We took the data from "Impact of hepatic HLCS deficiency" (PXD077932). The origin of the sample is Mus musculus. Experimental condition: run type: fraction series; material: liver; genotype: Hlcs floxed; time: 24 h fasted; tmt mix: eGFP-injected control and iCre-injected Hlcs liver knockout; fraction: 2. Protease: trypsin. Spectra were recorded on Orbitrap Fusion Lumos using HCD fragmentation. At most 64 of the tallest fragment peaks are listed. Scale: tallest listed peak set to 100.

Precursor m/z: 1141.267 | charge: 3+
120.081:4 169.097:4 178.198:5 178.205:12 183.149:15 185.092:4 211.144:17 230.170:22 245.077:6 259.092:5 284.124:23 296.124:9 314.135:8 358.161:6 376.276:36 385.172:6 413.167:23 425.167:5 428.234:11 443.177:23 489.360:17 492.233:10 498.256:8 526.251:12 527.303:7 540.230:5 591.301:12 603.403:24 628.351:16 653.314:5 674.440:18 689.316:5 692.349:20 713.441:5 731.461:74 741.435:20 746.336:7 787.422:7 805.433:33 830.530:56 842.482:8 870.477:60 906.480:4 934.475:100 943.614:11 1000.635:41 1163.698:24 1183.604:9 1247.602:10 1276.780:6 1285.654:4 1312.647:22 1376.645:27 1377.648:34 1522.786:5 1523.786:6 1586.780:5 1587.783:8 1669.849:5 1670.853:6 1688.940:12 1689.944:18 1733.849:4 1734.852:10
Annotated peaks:
| m/z | ion |
|---|---|
| 376.276 | y1 +K[TMT6plex] |
| 489.360 | y2 +L |
| 603.403 | y3 +N |
| 674.440 | y4 +A |
| 731.461 | y5 +G |
| 830.530 | y6 +V |
| 943.614 | y7 +I |
| 1000.635 | y8 +G |
| 1163.698 | y9 +Y |
| 1276.780 | y10 +L |
| 1688.940 | y14 |
| 492.233 | b2 +[TMT6plex]-M[Oxidation]D |
| 591.301 | b3 +V |
| 692.349 | b4 +T |
| 805.433 | b5 +I |
| 934.475 | b6 +E |
| 1247.602 | b9 +PSE |
| 1376.645 | b10 +E |
| 1586.780 | b12 +PL |
| 1733.849 | b13 +F |
| 428.234 | b2-CH4SO |
| 527.303 | b3-CH4SO |
| 628.351 | b4-CH4SO |
| 741.435 | b5-CH4SO |
| 787.422 | b5-H2O |
| 870.477 | b6-CH4SO |
| 1183.604 | b9-CH4SO |
| 1312.647 | b10-CH4SO |
| 1522.786 | b12-CH4SO |
| 1669.849 | b13-CH4SO |
| 906.480 | a6 |
| 169.097 | PA internal |
| 183.149 | PL-CO internal |
| 185.092 | PS internal |
| 211.144 | PL internal |
| 245.077 | DE internal |
| 259.092 | EE internal |
| 284.124 | PAD internal |
| 296.124 | EPS-H2O internal |
| 314.135 | EPS internal |
| 358.161 | DEL internal |
| 413.167 | PADE internal |
| 443.177 | EPSE internal |
| 526.251 | PADEL internal |
| 540.230 | PSEEP internal |
| 653.314 | PSEEPL internal |
| 689.316 | PADELY internal |
| 120.081 | imm(F) |
| 230.170 | tag ion |
| 1377.648 | b10+i |
| 1523.786 | b12-CH4SO+i |
| 1587.783 | b12+i |
| 1670.853 | b13-CH4SO+i |
| 1689.944 | y14+i |
Potential peptides:
#1 [TMT6plex]-M[Oxidation]DVTIEPSEEPLFPADELYGIVGANLK[TMT6plex] | 99%
Modified residues: a TMT 6/10/11-plex tag on the N-terminus, oxidation on M1 and a TMT 6/10/11-plex tag on K27
Chemical formula: C149[13C]8H247N31[15N]2O49S
Calculated monoisotopic mass: 3420.7780 Da
Cleavages seen: 19 of 26
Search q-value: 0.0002
Protein match: Methylcrotonoyl-CoA carboxylase beta chain, mitochondrial (Mccc2, Q3ULD5)
Protein's organism: Mus musculus
Neutral mass: 3420.779 Da
Order taken from the database: M1-D2, P7-E9, P11-L12, P14-E17